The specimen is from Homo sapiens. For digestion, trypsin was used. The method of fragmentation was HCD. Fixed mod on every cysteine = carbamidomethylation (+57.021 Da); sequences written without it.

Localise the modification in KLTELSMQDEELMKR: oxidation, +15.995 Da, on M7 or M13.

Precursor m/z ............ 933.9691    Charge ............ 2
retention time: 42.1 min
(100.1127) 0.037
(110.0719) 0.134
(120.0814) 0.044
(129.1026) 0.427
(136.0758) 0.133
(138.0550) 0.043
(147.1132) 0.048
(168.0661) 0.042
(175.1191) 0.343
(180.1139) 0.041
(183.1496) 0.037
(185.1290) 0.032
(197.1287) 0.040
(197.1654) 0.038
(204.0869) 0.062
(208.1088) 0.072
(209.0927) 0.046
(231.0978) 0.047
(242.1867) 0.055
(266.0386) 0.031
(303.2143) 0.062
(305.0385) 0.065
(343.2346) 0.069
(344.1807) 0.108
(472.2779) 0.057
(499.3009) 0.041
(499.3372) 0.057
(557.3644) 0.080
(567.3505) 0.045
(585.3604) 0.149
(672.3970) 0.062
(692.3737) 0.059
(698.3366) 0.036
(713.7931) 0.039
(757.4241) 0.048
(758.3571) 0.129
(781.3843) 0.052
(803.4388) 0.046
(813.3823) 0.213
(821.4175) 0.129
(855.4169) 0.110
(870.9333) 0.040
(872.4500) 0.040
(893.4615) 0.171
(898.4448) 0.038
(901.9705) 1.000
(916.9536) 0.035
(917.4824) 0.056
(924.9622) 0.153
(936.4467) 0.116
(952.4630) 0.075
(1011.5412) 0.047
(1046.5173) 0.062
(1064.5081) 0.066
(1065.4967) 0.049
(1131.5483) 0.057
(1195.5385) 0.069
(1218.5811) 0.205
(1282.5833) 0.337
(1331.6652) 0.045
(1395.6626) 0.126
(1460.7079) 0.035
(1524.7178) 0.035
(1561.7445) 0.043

Site assignment: M13 (KLTELSMQDEELM(+15.99)KR). ion(s): y6 at 821.4175, y7 at 936.4467 and y8 at 1064.5081 | fits: M13 | does not fit: M7.

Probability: 0.99
Annotation:
175.1191	y1
242.1867	b2
303.2143	y2
343.2346	b3
344.1807	internal-LTE
472.2779	b4
499.3372	y4-CH4SO
557.3644	a5
567.3505	b5-H2O
585.3604	b5
672.3970	b6
692.3737	y5
698.3366	y11^2
757.4241	y6-CH4SO
781.3843	y13-CH4SO^2
803.4388	b7
813.3823	y13^2
821.4175	y6
872.4500	y7-CH4SO
901.9705	p-CH4SO^2
924.9622	p-H2O^2
936.4467	y7
1046.5173	b9
1064.5081	y8
1131.5483	y9-CH4SO
1195.5385	y9
1218.5811	y10-CH4SO
1282.5833	y10
1331.6652	y11-CH4SO
1395.6626	y11
1460.7079	y12-CH4SO
1524.7178	y12